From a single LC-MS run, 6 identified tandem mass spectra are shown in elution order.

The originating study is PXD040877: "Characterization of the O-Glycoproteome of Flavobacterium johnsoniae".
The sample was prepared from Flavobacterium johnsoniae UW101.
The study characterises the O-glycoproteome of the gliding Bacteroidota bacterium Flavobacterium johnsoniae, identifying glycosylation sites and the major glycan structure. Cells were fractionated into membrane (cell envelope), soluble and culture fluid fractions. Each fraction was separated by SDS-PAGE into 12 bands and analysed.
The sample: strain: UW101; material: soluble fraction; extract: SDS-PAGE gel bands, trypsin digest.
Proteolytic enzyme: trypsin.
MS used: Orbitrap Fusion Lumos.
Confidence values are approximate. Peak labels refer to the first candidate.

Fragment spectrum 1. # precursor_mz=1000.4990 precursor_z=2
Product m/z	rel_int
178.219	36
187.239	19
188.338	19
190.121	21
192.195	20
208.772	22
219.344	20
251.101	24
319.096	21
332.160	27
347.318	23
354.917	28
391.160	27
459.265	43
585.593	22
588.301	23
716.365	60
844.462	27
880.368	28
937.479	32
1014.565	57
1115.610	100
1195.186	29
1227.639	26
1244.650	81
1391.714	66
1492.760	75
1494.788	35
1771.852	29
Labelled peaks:
internal-SY	251.101
b3-H2O+	332.160
y4+	459.265
y5+	588.301
y6+	716.365
y7+	844.462
y9+	1014.565
y10+	1115.610
y11-NH3+	1227.639
y11+	1244.650
y12+	1391.714
y13+	1492.760
Best hit: VSYSATFETGLKQELGNR
Assignment confidence: confident, 99%
Modifications: none
Precursor mass error: -8.8 ppm
Residues the ladder does not order: V1-A5, G10-L11, L15-R18

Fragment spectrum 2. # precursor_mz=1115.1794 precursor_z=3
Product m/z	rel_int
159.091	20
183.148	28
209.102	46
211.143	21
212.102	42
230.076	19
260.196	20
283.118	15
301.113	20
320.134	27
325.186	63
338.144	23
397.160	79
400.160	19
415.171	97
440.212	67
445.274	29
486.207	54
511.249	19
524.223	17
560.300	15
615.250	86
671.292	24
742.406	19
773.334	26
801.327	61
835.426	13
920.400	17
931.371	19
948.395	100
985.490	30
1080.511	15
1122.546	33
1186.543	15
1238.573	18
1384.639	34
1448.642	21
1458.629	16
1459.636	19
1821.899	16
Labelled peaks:
Imm-W	159.091
internal-PI-CO	183.148
internal-HA	209.102
internal-PI	211.143
internal-PN	212.102
internal-ND	230.076
y2+	260.196
internal-NDA	301.113
internal-HAE-H2O	320.134
internal-PIN	325.186
internal-HAE	338.144
b3-H2O+	397.160
internal-FDH	400.160
b3+	415.171
internal-PIND	440.212
y4+	445.274
b4+	486.207
internal-PINDA	511.249
internal-HAEW	524.223
y5+	560.300
b5+	615.250
y7-CH4SO+	742.406
a6+	773.334
b6+	801.327
a7+	920.400
b7-NH3+	931.371
b7+	948.395
y9-CH4SO+	985.490
y10-CH4SO+	1122.546
y10+	1186.543
y12-CH4SO+	1384.639
y12+	1448.642
b12+	1458.629
b12+ isotope	1459.636
y16-CH4SO+	1821.899
Best hit: NYHAEWFPINDAPNLIFDHNEM[Oxidation]VDNAIK
Assignment confidence: probable, 90%
Modifications: oxidation on M22
Precursor mass error: -7.2 ppm
Residues the ladder does not order: N1-H3, P8-A12, P13-I16, F17-D18, H19-V23, N25-A26, I27-K28

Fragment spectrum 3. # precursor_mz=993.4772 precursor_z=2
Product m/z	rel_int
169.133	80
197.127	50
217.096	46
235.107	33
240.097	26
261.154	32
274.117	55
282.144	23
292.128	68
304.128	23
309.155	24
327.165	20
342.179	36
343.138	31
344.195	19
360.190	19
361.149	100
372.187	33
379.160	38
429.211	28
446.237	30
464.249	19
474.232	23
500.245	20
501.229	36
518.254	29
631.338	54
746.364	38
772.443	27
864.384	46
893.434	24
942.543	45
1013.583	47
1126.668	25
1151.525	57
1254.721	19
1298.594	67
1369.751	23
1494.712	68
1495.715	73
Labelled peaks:
internal-PV-CO	169.133
internal-PV	197.127
internal-SF-H2O	217.096
internal-SF	235.107
y2+	261.154
b3-H2O+	274.117
b3+	292.128
internal-PVF	344.195
b4-H2O+	361.149
y3-H2O+	372.187
b4+	379.160
b5-H2O+	474.232
y4-H2O+	500.245
y4-NH3+	501.229
y4+	518.254
y5+	631.338
y6+	746.364
y7+	893.434
y10+	1151.525
y11+	1298.594
y13+	1494.712
y13+ isotope	1495.715
Best hit: GSFSLPVFGSNFDLQENK
Assignment confidence: confident, 99%
Modifications: none
Precursor mass error: -6.6 ppm
Residues the ladder does not order: G1-F3, P6-V7, G9-N11, Q15-E16, N17-K18

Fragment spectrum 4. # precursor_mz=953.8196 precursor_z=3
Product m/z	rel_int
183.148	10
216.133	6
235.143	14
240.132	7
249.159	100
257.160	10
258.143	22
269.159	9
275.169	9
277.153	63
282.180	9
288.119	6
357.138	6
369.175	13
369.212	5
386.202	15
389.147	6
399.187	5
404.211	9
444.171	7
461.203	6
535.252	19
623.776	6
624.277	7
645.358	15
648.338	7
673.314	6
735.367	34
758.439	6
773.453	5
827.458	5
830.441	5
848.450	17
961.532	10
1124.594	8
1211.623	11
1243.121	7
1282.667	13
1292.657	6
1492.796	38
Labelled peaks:
internal-SK	216.133
a2+	249.159
y2-H2O+	257.160
y2-NH3+	258.143
y2+	275.169
b2+	277.153
internal-PIA	282.180
internal-GTE	288.119
internal-PIAS	369.212
y3-H2O+	386.202
internal-MEQ	389.147
y3+	404.211
internal-SLME	461.203
y4+	535.252
internal-PIASYL	645.358
y5+	648.338
y6+	735.367
y7-H2O+	830.441
y7+	848.450
y8+	961.532
y9+	1124.594
y10+	1211.623
y11+	1282.667
y13+	1492.796
Best hit: IYVGTESSIDSSKPIASYLISLMEQK
Assignment confidence: probable, 90%
Modifications: none
Precursor mass error: -8.9 ppm
Residues the ladder does not order: I1-Y2, V3-K13, P14-I15, Q25-K26

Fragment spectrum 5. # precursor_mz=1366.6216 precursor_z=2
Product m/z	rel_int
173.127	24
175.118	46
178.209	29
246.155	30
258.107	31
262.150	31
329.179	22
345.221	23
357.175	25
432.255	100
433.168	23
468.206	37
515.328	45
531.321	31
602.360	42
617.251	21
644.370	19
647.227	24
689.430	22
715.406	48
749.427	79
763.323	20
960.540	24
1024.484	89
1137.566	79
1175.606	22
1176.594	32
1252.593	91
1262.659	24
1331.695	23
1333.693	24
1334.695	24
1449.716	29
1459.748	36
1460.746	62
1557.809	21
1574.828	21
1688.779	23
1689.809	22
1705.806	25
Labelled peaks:
a2+	173.127
y1+	175.118
internal-QE	258.107
y2+	262.150
b3+	329.179
internal-EVQ	357.175
y4+	432.255
y5+	531.321
y6+	602.360
y7+	749.427
y9+	1024.484
y10+	1137.566
y11+	1252.593
y15-CH4SO+	1705.806
Best hit: SLQEGYGEVQEM[Oxidation]IDIC[Carbamidomethyl]DFAVGLSR
Assignment confidence: probable, 90%
Modifications: oxidation on M12 and carbamidomethylation on C16
Precursor mass error: -6.7 ppm
Residues the ladder does not order: S1-Q3, E4-I13, C16-D17, G21-L22

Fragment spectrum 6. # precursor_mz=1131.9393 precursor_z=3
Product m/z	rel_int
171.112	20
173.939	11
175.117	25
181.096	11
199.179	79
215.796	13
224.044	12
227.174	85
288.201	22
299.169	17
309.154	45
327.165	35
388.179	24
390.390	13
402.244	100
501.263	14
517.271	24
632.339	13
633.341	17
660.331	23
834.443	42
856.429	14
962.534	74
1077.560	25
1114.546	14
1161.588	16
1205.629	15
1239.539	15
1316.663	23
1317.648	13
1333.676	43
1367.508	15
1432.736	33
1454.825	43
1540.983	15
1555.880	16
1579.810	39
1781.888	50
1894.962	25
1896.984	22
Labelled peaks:
internal-GI	171.112
y1+	175.117
a2+	199.179
b2+	227.174
internal-NAI	299.169
internal-PTQ-H2O	309.154
internal-PTQ	327.165
internal-TTNA	388.179
y4+	402.244
y5+	517.271
internal-PTQYGI	660.331
y8+	834.443
y9+	962.534
y10+	1077.560
y11+	1205.629
y12-NH3+	1316.663
y12+	1333.676
y13+	1432.736
y14+	1579.810
y16+	1781.888
y17+	1894.962
Best hit: LIIPTQYGITTNAIIAMFVQQDKGFIDGVAR
Assignment confidence: probable, 90%
Modifications: none
Precursor mass error: -6.1 ppm
Residues the ladder does not order: I3-I14, A16-M17, G24-I26, G28-A30